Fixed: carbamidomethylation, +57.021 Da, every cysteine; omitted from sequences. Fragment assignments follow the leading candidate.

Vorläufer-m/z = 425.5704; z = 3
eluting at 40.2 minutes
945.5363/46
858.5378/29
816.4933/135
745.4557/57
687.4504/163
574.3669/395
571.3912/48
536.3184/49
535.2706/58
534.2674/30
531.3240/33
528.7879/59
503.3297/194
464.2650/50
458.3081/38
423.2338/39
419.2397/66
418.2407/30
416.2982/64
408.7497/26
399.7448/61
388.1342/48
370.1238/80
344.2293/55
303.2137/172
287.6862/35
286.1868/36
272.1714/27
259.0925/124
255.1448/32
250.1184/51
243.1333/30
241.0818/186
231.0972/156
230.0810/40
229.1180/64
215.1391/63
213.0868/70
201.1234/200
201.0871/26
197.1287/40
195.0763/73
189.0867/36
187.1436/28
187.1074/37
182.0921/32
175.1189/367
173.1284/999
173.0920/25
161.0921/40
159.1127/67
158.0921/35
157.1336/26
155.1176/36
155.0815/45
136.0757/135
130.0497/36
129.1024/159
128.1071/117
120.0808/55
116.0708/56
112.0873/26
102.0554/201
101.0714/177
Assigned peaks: [(175.1189, "y1"), (303.2137, "y2"), (416.2982, "y3"), (503.3297, "y4"), (574.3669, "y5"), (287.6862, "y5²⁺"), (687.4504, "y6"), (344.2293, "y6²⁺"), (816.4933, "y7"), (408.7497, "y7²⁺"), (945.5363, "y8"), (201.1234, "b2"), (158.0921, "y1-NH3"), (286.1868, "y2-NH3"), (399.7448, "y7-H2O²⁺"), (464.2650, "y8-H2O²⁺"), (528.7879, "y9-H2O²⁺"), (173.1284, "a2"), (215.1391, "int(EL-CO)"), (229.1180, "int(VE)"), (231.0972, "int(EE-CO)"), (241.0818, "int(EE-H2O)"), (243.1333, "int(EL)"), (259.0925, "int(EE)"), (370.1238, "int(EEE-H2O)"), (388.1342, "int(EEE)"), (102.0554, "Imm-E"), (112.0873, "Imm-R-NH3")]
Best match: TVEEELASLKR, secure, 99%
Modifications: none; Molecular formula: C54H95N15O20; Precursor error: +1.2 ppm; Bond coverage: 9 of 10; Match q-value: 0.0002; Measured neutral mass: 1273.689 Da; Residues the ladder does not order: T1-V2

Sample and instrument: The sample derives from Synechococcus elongatus PCC 7942 = FACHB-805. Conditions of this sample: strain: PCC 7942; material: isolated thylakoid membranes; genotype: wild type; medium: BG11; treatment: growth light (40 µmol photons m-2 s-1); time: 14 days. The peptides come from proteins digested with trypsin. Instrument used: Q Exactive.